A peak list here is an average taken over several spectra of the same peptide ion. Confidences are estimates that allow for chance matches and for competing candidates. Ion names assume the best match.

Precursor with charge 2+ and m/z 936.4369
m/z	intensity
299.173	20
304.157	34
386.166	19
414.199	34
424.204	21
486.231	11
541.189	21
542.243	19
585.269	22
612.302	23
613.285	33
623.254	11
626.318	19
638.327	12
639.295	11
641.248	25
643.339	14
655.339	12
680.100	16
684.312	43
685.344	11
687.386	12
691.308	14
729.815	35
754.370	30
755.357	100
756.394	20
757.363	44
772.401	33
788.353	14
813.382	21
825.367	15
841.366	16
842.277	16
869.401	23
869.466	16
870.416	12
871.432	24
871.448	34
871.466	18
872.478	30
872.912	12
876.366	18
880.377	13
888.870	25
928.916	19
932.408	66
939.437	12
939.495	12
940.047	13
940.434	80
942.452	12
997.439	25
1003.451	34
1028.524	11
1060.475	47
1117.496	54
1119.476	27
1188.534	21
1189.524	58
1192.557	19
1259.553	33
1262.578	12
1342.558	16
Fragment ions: 304.157 [y2 +ER]; 691.308 [y5 +C[Carbamidomethyl]QV]; 932.408 [y8 +GPS]; 1003.451 [y9 +A]; 1060.475 [y10 +G]; 1117.496 [y11 +G]; 1188.534 [y12 +A]; 1259.553 [y13 +A]; 729.815 [y15²⁺ +AQ]; 299.173 [b4]; 414.199 [b5 +N[Deamidated]]; 613.285 [b7 +AQ]; 684.312 [b8 +A]; 755.357 [b9 +A]; 869.401 [b11 +GG]; 940.434 [b12 +A]; 997.439 [b13 +G]; 386.166 [int(N[Deamidated]AQA)]; 870.416 [b11 iso1]
Proposed sequence: GAAVN[Deamidated]AQAAGGAGPSC[Carbamidomethyl]QVER
Match probability: 95%
Formula: C74H122N26O29S
Calculated monoisotopic mass: 1870.8592 Da

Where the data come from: The sample originates from Zea mays. Fragmented using CID.